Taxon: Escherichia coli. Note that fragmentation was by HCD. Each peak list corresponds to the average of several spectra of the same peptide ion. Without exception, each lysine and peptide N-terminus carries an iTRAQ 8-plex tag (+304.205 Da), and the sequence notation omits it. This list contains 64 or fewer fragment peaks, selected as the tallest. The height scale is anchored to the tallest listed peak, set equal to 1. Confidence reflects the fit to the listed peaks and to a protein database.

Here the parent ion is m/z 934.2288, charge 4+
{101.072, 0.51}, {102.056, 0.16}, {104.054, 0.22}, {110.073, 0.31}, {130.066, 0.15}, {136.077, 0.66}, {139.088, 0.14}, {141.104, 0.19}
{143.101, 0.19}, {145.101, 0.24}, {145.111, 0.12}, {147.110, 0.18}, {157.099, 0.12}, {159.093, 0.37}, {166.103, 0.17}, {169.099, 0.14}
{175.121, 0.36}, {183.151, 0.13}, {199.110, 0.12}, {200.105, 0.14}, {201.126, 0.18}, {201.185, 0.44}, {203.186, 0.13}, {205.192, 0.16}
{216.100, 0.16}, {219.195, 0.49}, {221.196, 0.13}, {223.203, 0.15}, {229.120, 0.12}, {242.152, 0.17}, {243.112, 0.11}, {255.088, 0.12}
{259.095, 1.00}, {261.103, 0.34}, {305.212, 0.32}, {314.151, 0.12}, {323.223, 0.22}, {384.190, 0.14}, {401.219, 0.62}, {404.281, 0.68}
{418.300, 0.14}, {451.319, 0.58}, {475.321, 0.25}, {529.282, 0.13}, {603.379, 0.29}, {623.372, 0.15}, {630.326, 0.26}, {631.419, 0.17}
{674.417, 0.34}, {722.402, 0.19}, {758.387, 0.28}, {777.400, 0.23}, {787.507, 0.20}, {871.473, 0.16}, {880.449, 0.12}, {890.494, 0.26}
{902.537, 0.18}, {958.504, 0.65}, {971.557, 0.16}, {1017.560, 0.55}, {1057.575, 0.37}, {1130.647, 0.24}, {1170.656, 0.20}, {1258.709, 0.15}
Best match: VAQALDDLQNAQNDLASYNSQLVSLQTQPER, 0.99
Modified residues: only the fixed ones | Elemental formula: C151[13C]7H257N46[15N]O57 | Share of listed intensity explained: 52% | Protein match: Mechanosensitive channel MscK (mscK, P77338) | Residues: 137-167 | Stretches of unproven order: N10-Q21, P29-E30
Peak annotations:
{101.072, 0.51} [immonium Q], {102.056, 0.16} [immonium E], {104.054, 0.22} [?], {110.073, 0.31} [?], {130.066, 0.15} [?], {136.077, 0.66} [immonium Y], {139.088, 0.14} [?], {141.104, 0.19} [?]
{143.101, 0.19} [?], {145.101, 0.24} [?], {145.111, 0.12} [?], {147.110, 0.18} [?], {157.099, 0.12} [?], {159.093, 0.37} [?], {166.103, 0.17} [?], {169.099, 0.14} [?]
{175.121, 0.36} [y1], {183.151, 0.13} [?], {199.110, 0.12} [?], {200.105, 0.14} [internal AQ], {201.126, 0.18} [internal SL], {201.185, 0.44} [?], {203.186, 0.13} [?], {205.192, 0.16} [?]
{216.100, 0.16} [internal SQ], {219.195, 0.49} [?], {221.196, 0.13} [?], {223.203, 0.15} [?], {229.120, 0.12} [internal LD], {242.152, 0.17} [internal LQ], {243.112, 0.11} [internal QN], {255.088, 0.12} [?]
{259.095, 1.00} [?], {261.103, 0.34} [?], {305.212, 0.32} [whole tag], {314.151, 0.12} [internal QNA], {323.223, 0.22} [?], {384.190, 0.14} [y3-NH3], {401.219, 0.62} [y3], {404.281, 0.68} [b1]
{418.300, 0.14} [?], {451.319, 0.58} [?], {475.321, 0.25} [b2], {529.282, 0.13} [y4], {603.379, 0.29} [b3], {623.372, 0.15} [?], {630.326, 0.26} [y5], {631.419, 0.17} [?]
{674.417, 0.34} [b4], {722.402, 0.19} [?], {758.387, 0.28} [y6], {777.400, 0.23} [?], {787.507, 0.20} [b5], {871.473, 0.16} [y7], {880.449, 0.12} [?], {890.494, 0.26} [?]
{902.537, 0.18} [b6], {958.504, 0.65} [y8], {971.557, 0.16} [?], {1017.560, 0.55} [b7], {1057.575, 0.37} [y9], {1130.647, 0.24} [b8], {1170.656, 0.20} [y10], {1258.709, 0.15} [b9]